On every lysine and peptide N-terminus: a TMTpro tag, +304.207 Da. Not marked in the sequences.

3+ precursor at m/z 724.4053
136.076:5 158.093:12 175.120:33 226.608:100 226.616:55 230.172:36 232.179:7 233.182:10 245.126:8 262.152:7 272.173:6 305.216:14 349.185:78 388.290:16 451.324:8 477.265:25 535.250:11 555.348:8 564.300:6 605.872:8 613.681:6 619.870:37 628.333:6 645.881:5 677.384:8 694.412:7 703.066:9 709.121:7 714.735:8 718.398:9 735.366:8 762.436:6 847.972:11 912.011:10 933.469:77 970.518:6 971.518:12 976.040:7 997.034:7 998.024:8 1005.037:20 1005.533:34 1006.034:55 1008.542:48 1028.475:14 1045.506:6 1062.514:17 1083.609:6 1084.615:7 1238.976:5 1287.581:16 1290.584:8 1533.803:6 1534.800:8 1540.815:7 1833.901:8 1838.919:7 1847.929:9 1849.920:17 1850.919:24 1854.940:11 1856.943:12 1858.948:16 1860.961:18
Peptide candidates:
1. GDSLKEPTSIADSSR (confidence 99%)
Modifications: only the fixed ones; Elemental formula: C79[13C]14H157N21[15N]4O33; Bonds covered: 11 of 14; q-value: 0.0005; From protein: Palmitoyltransferase ZDHHC5 (Zdhhc5, Q8VDZ4); Position in protein: 378-392; Organism: Mus musculus; Observed mass: 2170.194 Da
What each peak is: 175.120 is y1; 262.152 is y2; 349.185 is y3; 535.250 is y5; 735.366 is y7; 933.469 is y9; 1062.514 is y10; 847.972 is y13^2; 477.265 is b2; 564.300 is b3; 677.384 is b4; 555.348 is b5^2; 619.870 is b6^2; 762.436 is b9^2; 912.011 is b12^2; 158.093 is y1-NH3; 245.126 is y2-NH3; 718.398 is p-H2O^3; 305.216 is whole tag

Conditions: Material from Mus musculus was analysed. Recorded for this sample: run type: fraction series; material: neocortex; fraction: basic pH fraction 64. enzyme=trypsin. Acquisition details: instrument Orbitrap Exploris 480, fragmentation HCD.